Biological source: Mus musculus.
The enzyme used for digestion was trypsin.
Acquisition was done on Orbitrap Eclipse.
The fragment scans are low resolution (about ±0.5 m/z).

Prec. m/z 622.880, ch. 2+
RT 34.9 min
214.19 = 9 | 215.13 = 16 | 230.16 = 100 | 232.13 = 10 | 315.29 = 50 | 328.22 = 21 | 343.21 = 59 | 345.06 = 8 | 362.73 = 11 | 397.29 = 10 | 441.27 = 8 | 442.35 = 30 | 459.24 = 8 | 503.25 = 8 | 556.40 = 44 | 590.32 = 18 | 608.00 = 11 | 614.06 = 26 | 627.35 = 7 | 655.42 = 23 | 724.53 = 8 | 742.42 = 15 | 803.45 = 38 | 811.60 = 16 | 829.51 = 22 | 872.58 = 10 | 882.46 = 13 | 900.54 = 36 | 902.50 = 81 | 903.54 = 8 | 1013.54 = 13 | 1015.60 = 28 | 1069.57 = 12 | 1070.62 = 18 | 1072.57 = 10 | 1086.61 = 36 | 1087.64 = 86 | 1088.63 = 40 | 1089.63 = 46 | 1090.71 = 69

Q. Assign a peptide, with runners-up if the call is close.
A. [TMT6plex]-IVNVSSALGR (near certain)

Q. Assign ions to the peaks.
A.
232.13 y2
503.25 y5
590.32 y6
803.45 y8
902.50 y9
343.21 b1
442.35 b2
556.40 b3
655.42 b4
742.42 b5
829.51 b6
900.54 b7
1013.54 b8
1070.62 b9
214.19 y2-H2O
215.13 y2-NH3
328.22 y3-NH3
724.53 b5-H2O
882.46 b7-H2O
315.29 a1
627.35 a4
614.06 precursor-H2O++
903.54 y9 isotope

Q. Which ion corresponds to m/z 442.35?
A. m/z 442.35 is labelled b2, which refers to the first 2 residues (IV), charge 1+.

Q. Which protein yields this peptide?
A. 17-beta-hydroxysteroid dehydrogenase type 6 (Hsd17b6, Q9R092), residues 159 to 168.

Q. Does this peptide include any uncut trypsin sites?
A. None were missed.